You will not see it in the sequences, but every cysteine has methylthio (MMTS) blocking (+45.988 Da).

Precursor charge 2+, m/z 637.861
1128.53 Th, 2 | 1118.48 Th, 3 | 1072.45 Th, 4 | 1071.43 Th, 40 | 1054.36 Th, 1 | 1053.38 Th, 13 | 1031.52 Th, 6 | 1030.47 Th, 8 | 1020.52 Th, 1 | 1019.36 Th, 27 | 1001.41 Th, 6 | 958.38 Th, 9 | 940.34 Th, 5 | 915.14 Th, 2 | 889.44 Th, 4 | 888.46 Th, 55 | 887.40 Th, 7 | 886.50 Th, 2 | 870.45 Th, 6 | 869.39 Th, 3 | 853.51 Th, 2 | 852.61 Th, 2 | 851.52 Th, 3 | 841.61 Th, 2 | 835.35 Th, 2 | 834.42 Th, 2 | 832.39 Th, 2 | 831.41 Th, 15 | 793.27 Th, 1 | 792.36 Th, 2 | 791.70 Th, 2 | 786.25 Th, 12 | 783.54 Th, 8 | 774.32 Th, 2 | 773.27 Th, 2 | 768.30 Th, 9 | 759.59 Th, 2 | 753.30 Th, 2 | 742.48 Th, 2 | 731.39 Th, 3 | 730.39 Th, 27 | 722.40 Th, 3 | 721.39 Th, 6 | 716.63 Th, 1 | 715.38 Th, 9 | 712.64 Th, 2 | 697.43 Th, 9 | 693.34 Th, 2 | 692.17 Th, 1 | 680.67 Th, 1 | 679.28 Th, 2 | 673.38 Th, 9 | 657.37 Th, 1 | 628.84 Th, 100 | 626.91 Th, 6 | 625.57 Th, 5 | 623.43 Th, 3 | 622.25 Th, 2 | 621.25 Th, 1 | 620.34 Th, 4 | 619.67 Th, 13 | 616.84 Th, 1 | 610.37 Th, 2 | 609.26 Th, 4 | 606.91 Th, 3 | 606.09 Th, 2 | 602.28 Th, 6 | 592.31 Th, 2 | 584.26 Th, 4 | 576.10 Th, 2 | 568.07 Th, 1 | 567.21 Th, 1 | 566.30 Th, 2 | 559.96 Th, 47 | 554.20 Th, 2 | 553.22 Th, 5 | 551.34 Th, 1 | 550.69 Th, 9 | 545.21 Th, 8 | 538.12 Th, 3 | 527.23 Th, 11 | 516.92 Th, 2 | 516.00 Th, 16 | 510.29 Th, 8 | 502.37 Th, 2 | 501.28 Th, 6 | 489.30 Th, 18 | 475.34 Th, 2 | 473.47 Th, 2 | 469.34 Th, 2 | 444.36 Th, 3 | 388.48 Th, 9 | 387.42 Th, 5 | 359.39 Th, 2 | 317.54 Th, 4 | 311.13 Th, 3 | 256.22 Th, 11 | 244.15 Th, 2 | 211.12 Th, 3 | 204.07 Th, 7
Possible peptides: {"GVVMGTGLATAIGK": "almost certain"}
Elemental formula: C55H99N15O17S; Explained intensity: 70%; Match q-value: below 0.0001; Protein match: Calcium-transporting ATPase (BEMITA_LOCUS8786, A0A9P0AED8); Location: 224-237; Protein's organism: Bemisia tabaci
Peaks accounted for: 628.84 (p-H2O++) | 888.46 (y_10) | 559.96 (y_12++) | 1071.43 (b_12) | 1019.36 (y_11) | 730.39 (y_8) | 489.30 (y_5) | 831.41 (y_9) | 1053.38 (b_12-H2O) | 786.25 (b_9) | 256.22 (b_3) | 527.23 (b_6-H2O) | 715.38 (b_8) | 958.38 (b_11) | 388.48 (y_4) | 697.43 (b_8-H2O) | 673.38 (y_7) | 768.30 (b_9-H2O) | 545.21 (b_6) | 204.07 (y_2) | 887.40 (b_10) | 1001.41 (y_11-H2O) | 602.28 (b_7) | 940.34 (b_11-H2O) | 1072.45 (b_12 isotope) | 889.44 (y_10 isotope) | 584.26 (b_7-H2O) | 869.39 (b_10-H2O) | 1118.48 (y_12) | 731.39 (y_8 isotope) | 1128.53 (b_13) | 832.39 (y_9 isotope) | 1020.52 (y_11 isotope) | 1054.36 (b_12-H2O isotope)

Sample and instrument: The specimen is from Bemisia tabaci. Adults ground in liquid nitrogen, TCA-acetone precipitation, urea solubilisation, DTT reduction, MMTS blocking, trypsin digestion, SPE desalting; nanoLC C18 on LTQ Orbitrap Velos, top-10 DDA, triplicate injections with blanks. Experimental condition: material: whole adult insects; medium: cotton seedlings. The enzyme used for digestion was trypsin. Mass spectrometer used: LTQ Orbitrap Velos. MS2 resolution: low (0.5 m/z tolerance).